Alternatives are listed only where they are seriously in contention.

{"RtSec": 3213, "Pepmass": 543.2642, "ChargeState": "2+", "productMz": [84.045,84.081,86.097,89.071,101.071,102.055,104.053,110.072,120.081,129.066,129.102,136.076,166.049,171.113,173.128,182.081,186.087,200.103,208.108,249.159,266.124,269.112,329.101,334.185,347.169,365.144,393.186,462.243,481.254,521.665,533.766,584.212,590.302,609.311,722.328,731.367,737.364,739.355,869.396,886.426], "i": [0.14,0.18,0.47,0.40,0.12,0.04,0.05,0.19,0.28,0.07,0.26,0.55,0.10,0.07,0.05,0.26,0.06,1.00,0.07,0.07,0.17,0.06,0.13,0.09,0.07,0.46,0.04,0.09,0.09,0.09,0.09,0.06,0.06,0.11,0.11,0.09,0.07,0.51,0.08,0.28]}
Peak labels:
739.355	y6
886.426	y7 +F
200.103	b2 +AQ
347.169	b3 +F
722.328	y6-NH3
869.396	y7-NH3
334.185	internal-PVH
462.243	internal-PVHQ
481.254	internal-FPVH
590.302	internal-PVHQQ
84.045	imm(Q-NH3)
101.071	imm(Q)
104.053	imm(M)
110.072	imm(H)
120.081	imm(F)
Proposed sequence: AQFPVHQQM
Estimated probability: 90%
Next best: -
Modified residues: none | Error: +1.3 ppm | Intensity explained: 44% | Bonds covered: 2 of 8 | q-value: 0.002 | Source protein: EvC complex member EVC (EVC, P57679) | Protein's organism: Homo sapiens

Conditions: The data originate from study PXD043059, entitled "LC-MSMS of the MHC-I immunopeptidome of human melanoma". Taxonomy: Homo sapiens. Sample conditions: extract: MHC class I immunoprecipitated peptides. The peptides under study were measured in the absence of a protease digestion step. Source instrument: orbitrap.